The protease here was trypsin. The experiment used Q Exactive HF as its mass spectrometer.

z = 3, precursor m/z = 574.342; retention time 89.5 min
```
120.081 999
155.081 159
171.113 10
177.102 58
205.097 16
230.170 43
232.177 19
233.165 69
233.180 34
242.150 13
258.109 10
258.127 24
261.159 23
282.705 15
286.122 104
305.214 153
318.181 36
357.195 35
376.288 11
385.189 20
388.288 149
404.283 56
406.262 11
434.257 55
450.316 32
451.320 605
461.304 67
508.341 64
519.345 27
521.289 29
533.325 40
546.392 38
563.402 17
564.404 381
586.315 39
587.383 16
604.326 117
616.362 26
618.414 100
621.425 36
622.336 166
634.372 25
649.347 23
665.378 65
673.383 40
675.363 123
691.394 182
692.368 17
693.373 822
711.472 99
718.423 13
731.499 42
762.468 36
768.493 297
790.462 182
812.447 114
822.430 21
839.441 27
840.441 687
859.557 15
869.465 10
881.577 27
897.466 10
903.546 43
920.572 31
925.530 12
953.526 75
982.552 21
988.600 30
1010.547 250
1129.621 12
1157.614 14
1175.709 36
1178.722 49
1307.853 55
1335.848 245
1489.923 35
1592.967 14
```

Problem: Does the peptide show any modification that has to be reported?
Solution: Yes. Mods: a TMTpro tag on the N-terminus and a TMTpro tag on K10.

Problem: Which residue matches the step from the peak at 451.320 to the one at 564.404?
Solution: The separation is 113.084, consistent with leucine or isoleucine (L/I) at residue mass 113.084.

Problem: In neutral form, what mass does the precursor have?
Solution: With 1.00728 as the proton mass, (m/z − 1.00728) × 3 = 1720.004 Da.

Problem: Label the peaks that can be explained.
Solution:
* 451.32 = y1 +K(tmtpro)
* 564.40 = y2 +L
* 282.71 = y2^2
* 711.47 = y3 +F
* 768.49 = y4 +G
* 881.58 = y5 +L
* 434.26 = b1 +(tmtpro)-E
* 521.29 = b2 +S
* 622.34 = b3 +T
* 693.37 = b4 +A
* 840.44 = b5 +F
* 953.53 = b6 +L
* 1010.55 = b7 +G
* 1157.61 = b8 +F
* 546.39 = y2-H2O
* 604.33 = b3-H2O
* 675.36 = b4-H2O
* 822.43 = b5-H2O
* 406.26 = a1
* 665.38 = a4
* 812.45 = a5
* 925.53 = a6
* 982.55 = a7
* 1129.62 = a8
* 171.11 = int LG
* 177.10 = int GF-CO
* 205.10 = int GF
* 233.17 = int FL-CO
* 261.16 = int FL
* 318.18 = int FLG
* 120.08 = imm F
* 305.21 = tag ion

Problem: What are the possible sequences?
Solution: (tmtpro)-ESTAFLGFLK(tmtpro)
P(correct): 0.99

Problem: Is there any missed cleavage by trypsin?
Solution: The peptide contains none.

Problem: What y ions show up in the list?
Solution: y1, y2, y3, y4 and y5.

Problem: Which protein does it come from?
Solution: Autophagy-related protein 9A (Atg9a, Q5FWU3), residues 572 to 581; it is shared, with other genes numbering 1.

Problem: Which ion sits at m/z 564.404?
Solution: For m/z 564.404, the assignment is y2: the last 2 residues (LK), charge 1+.